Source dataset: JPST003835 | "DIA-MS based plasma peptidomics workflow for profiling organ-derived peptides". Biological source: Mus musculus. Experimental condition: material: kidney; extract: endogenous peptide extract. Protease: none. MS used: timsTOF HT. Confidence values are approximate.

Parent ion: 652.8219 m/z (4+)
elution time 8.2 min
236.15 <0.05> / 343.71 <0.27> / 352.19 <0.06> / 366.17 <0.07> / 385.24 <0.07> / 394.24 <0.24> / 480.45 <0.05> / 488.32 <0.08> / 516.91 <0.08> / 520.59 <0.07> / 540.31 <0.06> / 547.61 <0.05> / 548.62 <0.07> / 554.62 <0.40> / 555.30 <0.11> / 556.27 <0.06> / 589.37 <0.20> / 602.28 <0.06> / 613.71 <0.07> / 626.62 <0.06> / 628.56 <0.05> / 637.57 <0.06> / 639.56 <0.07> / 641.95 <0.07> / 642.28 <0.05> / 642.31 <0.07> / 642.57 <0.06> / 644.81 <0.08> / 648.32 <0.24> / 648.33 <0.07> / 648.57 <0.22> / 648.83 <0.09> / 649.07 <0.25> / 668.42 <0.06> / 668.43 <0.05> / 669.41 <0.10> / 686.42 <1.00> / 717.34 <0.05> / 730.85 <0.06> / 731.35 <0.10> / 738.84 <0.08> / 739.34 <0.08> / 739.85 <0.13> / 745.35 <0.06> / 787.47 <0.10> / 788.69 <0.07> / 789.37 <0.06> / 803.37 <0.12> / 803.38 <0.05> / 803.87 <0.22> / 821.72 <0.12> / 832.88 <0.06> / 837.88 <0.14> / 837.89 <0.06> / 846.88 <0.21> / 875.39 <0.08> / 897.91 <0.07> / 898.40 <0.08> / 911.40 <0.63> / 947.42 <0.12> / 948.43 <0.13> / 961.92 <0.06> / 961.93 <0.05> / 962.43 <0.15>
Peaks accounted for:
  488.32 y4
  589.37 y5 +T
  686.42 y6 +P
  343.71 y6^2
  787.47 y7 +T
  394.24 y7^2
  554.62 y15^3
  731.35 b6
  366.17 b6^2
  947.42 b8 +TD
  644.81 b11^2 +GRQ
  738.84 b13^2 +ST
  803.37 b14^2 +E
  846.88 b15^2 +S
  911.40 b16^2 +E
  961.93 b17^2 +T
  236.15 y4-NH3^2
  668.42 y6-H2O
  385.24 y7-H2O^2
  837.88 b15-H2O^2
  648.32 parent-H2O^4
  648.57 parent-NH3^4
  540.31 PTKNV internal
  739.34 b13^2 iso1
  739.85 b13^2 iso2
  803.87 b14^2 iso1
Rank 1: STREAWTDGRQSTESETPTKNVK
Conf.: 0.90
Modified residues: none
Monoisotopic mass: 2607.2525 Da
Explained intensity: 64%
Backbone bonds with an ion: 10 of 22
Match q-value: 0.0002
Protein match: GRB2-associated-binding protein 1 (Gab1, Q9QYY0)
Protein positions: 673-695
Species: Mus musculus
Order taken from the database: S1-W6, T7-D8, G9-Q11, S12-T13, K20-K23